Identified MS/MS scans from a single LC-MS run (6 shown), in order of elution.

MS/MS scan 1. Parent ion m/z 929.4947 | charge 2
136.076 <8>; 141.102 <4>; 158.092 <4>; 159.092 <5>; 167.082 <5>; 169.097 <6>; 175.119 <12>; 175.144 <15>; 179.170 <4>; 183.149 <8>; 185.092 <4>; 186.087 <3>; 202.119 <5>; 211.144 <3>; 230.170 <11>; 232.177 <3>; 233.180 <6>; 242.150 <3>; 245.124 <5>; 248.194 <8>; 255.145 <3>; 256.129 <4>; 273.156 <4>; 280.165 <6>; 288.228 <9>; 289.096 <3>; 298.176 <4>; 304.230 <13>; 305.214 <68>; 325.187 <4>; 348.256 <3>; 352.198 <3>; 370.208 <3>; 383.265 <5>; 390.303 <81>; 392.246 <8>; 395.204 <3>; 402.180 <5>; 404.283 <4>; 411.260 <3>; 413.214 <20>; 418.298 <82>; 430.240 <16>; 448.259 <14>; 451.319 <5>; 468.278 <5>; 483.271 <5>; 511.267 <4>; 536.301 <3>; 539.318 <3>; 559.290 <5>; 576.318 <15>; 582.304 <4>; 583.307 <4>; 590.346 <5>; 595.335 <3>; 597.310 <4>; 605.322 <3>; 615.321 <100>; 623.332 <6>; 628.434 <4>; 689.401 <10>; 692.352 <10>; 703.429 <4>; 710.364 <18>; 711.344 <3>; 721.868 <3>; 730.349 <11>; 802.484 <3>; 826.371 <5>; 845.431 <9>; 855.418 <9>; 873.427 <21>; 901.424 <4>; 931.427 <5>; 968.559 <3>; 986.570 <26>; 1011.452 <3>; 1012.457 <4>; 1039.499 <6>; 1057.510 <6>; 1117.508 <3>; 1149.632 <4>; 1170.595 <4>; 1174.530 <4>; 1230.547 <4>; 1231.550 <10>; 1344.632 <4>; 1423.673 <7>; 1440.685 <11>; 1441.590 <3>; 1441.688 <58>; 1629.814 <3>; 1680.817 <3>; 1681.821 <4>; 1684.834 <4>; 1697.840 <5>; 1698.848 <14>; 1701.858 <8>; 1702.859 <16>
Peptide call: [TMTpro]-LPLGGWAEDGQPASR
Probability: 90%
Peak annotations: 158.092 = y1-NH3 | 159.092 = Imm-W | 175.119 = y1 | 245.124 = y2-NH3 | 256.129 = int(PAS) | 305.214 = cleaved tag | 325.187 = int(PLGG) | 390.303 = a1 | 413.214 = y4-NH3 | 418.298 = b1 | 430.240 = y4 | 511.267 = int(PLGGW) | 582.304 = int(PLGGWA) | 597.310 = y6-H2O | 615.321 = y6 | 628.434 = b3 | 730.349 = y7 | 1230.547 = y12 | 1440.685 = y14

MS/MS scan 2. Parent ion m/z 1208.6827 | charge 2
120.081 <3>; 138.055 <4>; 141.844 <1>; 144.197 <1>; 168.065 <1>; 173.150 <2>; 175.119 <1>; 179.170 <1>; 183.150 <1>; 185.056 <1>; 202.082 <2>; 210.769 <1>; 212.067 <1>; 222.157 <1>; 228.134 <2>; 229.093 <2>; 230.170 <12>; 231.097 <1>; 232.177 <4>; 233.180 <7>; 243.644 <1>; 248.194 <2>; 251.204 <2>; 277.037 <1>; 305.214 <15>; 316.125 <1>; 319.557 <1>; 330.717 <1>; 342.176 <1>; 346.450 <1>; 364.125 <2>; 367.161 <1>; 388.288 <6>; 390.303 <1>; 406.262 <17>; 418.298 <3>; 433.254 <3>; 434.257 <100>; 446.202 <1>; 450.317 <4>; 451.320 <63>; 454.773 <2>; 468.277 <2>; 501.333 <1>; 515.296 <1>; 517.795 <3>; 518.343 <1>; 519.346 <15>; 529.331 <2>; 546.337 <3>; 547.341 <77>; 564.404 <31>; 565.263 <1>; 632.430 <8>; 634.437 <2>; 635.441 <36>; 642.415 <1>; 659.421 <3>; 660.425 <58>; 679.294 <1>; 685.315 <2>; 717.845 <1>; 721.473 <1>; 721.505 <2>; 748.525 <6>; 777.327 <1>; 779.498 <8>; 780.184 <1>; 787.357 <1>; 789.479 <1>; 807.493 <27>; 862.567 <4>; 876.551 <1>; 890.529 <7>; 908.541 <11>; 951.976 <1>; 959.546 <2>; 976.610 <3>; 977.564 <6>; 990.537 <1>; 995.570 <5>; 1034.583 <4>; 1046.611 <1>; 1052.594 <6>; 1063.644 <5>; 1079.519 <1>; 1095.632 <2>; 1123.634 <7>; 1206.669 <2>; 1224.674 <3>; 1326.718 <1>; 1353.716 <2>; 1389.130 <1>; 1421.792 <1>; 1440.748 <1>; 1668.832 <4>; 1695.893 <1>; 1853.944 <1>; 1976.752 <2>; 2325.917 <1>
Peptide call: [TMTpro]-EIIFTSGATESNNIAIK[TMTpro]
Probability: 99%
Peak annotations: 120.081 = Imm-F | 202.082 = int(SN) | 228.134 = int(NI) | 229.093 = int(NN) | 231.097 = int(TE) | 305.214 = cleaved tag | 316.125 = int(SNN) | 342.176 = int(NNI) | 406.262 = a1 | 434.257 = b1 | 451.320 = y1 | 519.346 = a2 | 529.331 = b2-H2O | 547.341 = b2 | 564.404 = y2 | 632.430 = a3 | 635.441 = y3 | 642.415 = b3-H2O | 660.425 = b3 | 748.525 = y4 | 779.498 = a4 | 789.479 = b4-H2O | 807.493 = b4 | 862.567 = y5 | 890.529 = b5-H2O | 908.541 = b5 | 976.610 = y6 | 977.564 = b6-H2O | 995.570 = b6 | 1034.583 = b7-H2O | 1046.611 = y7-NH3 | 1052.594 = b7 | 1063.644 = y7 | 1095.632 = a8 | 1123.634 = b8 | 1206.669 = b9-H2O | 1224.674 = b9 | 1353.716 = b10 | 1421.792 = y11 | 1440.748 = b11 | 1668.832 = b13

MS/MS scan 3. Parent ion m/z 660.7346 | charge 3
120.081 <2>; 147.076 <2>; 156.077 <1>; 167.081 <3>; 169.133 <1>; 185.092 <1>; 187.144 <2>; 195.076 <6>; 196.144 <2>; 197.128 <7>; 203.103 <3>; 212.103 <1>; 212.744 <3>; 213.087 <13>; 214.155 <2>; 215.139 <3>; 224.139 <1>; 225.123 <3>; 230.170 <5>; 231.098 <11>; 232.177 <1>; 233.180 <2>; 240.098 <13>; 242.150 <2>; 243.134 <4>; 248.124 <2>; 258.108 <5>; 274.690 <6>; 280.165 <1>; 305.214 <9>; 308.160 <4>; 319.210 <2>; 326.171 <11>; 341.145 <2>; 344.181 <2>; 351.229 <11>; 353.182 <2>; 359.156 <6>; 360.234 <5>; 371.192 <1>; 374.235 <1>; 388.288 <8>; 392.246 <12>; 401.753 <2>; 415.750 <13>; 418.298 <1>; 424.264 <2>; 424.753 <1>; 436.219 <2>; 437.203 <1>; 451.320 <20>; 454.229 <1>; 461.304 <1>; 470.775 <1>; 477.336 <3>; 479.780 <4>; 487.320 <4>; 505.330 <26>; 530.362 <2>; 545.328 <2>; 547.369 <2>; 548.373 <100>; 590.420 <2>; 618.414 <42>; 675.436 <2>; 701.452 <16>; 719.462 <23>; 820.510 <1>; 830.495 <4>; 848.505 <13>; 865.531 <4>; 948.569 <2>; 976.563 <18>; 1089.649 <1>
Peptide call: [TMTpro]-SILTEQLETIPK[TMTpro]
Probability: 99%
Peak annotations: 187.144 = int(LT-CO) | 197.128 = int(LT-H2O) | 203.103 = int(TE-CO) | 213.087 = int(TE-H2O) | 214.155 = int(QL-CO) | 215.139 = int(LT) | 225.123 = int(LE-H2O) | 231.098 = int(TE) | 240.098 = int(EQ-H2O) | 242.150 = int(QL) | 243.134 = int(LE) | 258.108 = int(EQ) | 274.690 = y2²⁺ | 305.214 = cleaved tag | 326.171 = int(LTE-H2O) | 341.145 = int(TEQ-H2O) | 344.181 = int(LTE) | 353.182 = int(EQL-H2O) | 359.156 = int(TEQ) | 371.192 = int(EQL) | 392.246 = b1 | 451.320 = y1 | 477.336 = a2 | 487.320 = b2-H2O | 505.330 = b2 | 530.362 = y2-H2O | 548.373 = y2 | 590.420 = a3 | 618.414 = b3 | 701.452 = b4-H2O | 719.462 = b4 | 820.510 = a5 | 830.495 = b5-H2O | 848.505 = b5 | 948.569 = a6 | 976.563 = b6 | 1089.649 = b7

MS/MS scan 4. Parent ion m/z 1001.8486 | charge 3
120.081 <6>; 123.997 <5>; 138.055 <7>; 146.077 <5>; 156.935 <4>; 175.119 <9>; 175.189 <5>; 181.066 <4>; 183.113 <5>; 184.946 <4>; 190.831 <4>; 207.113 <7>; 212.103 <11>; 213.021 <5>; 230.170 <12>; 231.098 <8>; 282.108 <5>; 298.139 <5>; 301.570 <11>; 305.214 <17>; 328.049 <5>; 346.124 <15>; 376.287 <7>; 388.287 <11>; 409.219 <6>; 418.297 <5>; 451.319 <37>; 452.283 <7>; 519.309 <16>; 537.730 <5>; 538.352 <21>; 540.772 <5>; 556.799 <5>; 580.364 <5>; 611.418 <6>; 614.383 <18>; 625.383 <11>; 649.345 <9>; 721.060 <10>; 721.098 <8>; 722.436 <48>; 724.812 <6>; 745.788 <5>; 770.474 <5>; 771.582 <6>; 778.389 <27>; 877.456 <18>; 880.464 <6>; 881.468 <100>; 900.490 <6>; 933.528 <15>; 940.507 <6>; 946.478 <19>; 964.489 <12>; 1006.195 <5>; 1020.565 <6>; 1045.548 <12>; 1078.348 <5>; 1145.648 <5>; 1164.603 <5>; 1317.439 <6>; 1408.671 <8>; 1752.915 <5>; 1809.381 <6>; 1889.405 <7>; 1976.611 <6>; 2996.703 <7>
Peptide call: [TMTpro]-SQEEVSVTEDISFLDSPNPSSK[TMTpro]
Probability: 99%
Peak annotations: 120.081 = Imm-F | 305.214 = cleaved tag | 346.124 = int(TED) | 451.319 = y1 | 538.352 = y2 | 625.383 = y3 | 649.345 = b3 | 722.436 = y4 | 778.389 = b4 | 877.456 = b5 | 933.528 = y6 | 946.478 = b6-H2O | 964.489 = b6 | 1020.565 = y7 | 1045.548 = b7-H2O | 1164.603 = b8 | 1408.671 = b10

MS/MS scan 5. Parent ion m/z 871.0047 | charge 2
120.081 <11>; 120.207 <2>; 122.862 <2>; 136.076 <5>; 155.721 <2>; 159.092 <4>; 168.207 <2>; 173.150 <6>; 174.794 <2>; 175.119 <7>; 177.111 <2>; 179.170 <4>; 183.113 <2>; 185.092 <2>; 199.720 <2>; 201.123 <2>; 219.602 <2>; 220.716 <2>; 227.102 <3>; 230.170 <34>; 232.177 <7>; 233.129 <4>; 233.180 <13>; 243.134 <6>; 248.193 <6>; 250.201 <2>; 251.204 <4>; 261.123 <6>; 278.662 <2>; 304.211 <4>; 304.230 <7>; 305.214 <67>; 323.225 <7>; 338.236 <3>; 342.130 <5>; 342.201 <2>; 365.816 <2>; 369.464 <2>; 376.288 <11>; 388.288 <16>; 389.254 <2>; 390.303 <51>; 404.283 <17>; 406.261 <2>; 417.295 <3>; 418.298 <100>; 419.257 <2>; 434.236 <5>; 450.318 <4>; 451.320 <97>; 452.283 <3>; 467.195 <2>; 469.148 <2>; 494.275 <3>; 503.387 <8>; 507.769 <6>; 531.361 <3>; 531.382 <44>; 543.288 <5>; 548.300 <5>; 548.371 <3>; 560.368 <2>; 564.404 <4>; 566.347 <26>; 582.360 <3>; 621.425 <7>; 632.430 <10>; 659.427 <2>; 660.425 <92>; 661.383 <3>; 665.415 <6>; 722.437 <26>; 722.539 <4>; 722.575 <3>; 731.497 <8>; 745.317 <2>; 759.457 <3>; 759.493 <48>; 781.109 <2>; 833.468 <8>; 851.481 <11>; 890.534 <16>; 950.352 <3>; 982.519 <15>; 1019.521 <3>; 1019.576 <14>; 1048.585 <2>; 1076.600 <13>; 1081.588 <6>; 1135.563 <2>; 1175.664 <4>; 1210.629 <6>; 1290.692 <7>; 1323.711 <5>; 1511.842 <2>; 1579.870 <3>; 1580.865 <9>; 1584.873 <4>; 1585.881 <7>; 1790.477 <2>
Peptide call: [TMTpro]-LLEVMEGVDK[TMTpro]
Probability: 99%
Peak annotations: 243.134 = int(LE) | 305.214 = cleaved tag | 342.201 = int(LEV) | 390.303 = a1 | 418.298 = b1 | 451.320 = y1 | 503.387 = a2 | 531.382 = b2 | 566.347 = y2 | 632.430 = a3 | 660.425 = b3 | 665.415 = y3 | 722.437 = y4 | 731.497 = a4 | 759.493 = b4 | 833.468 = y5-H2O | 851.481 = y5 | 890.534 = b5 | 982.519 = y6 | 1019.576 = b6 | 1076.600 = b7 | 1081.588 = y7 | 1175.664 = b8 | 1210.629 = y8 | 1290.692 = b9 | 1323.711 = y9

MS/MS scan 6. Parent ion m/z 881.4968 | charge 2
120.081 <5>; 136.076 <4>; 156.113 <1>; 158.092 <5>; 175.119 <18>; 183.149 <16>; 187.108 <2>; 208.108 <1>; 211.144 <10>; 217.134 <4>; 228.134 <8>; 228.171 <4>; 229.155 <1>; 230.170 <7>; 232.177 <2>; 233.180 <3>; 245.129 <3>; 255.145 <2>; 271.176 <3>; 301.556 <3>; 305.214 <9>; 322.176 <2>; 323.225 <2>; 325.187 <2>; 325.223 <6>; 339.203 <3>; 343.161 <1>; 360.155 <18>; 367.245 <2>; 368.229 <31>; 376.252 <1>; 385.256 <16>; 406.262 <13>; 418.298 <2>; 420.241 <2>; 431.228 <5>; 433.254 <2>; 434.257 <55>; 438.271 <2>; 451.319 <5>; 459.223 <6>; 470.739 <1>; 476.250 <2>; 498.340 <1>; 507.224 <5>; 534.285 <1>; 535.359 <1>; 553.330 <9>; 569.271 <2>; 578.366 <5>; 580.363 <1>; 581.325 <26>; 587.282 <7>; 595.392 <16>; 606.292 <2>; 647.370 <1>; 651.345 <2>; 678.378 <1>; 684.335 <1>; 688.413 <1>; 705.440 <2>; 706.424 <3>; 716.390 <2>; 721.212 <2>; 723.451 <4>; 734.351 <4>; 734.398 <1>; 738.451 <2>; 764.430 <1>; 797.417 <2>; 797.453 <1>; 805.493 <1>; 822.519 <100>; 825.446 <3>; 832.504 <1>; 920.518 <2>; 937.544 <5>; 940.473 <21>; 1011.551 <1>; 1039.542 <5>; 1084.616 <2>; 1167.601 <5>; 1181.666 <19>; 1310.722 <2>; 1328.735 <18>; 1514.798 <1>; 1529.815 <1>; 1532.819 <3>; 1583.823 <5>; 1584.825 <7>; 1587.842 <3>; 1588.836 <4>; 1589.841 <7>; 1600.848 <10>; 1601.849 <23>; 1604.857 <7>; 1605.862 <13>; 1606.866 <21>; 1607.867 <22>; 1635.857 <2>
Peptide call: [TMTpro]-EFPFDVQPIPLR
Probability: 99%
Peak annotations: 120.081 = Imm-F | 158.092 = y1-NH3 | 175.119 = y1 | 183.149 = int(PI-CO) | 211.144 = int(PI) | 217.134 = int(FP-CO) | 228.134 = int(VQ) | 245.129 = int(FP) | 271.176 = y2-NH3 | 305.214 = cleaved tag | 325.187 = int(VQP) | 339.203 = int(QPI) | 343.161 = int(DVQ) | 360.155 = int(PFD) | 367.245 = y3-H2O | 368.229 = y3-NH3 | 385.256 = y3 | 406.262 = a1 | 434.257 = b1 | 438.271 = int(VQPI) | 459.223 = int(PFDV) | 498.340 = y4 | 507.224 = int(FPFD) | 553.330 = a2 | 578.366 = y5-NH3 | 581.325 = b2 | 587.282 = int(PFDVQ) | 595.392 = y5 | 678.378 = b3 | 684.335 = int(PFDVQP) | 706.424 = y6-NH3 | 723.451 = y6 | 797.453 = a4 | 805.493 = y7-NH3 | 822.519 = y7 | 825.446 = b4 | 920.518 = y8-NH3 | 937.544 = y8 | 940.473 = b5 | 1011.551 = a6 | 1039.542 = b6 | 1084.616 = y9 | 1167.601 = b7 | 1181.666 = y10 | 1310.722 = y11-H2O | 1328.735 = y11

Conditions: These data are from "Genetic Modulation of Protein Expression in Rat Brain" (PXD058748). Organism of origin: Rattus norvegicus. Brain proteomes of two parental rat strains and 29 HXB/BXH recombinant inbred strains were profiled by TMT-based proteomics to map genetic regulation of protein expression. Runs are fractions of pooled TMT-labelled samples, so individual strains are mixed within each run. Sample conditions: material: whole brain. The proteins underwent trypsin digestion. Fragmentation by HCD; spectra measured on Orbitrap Fusion.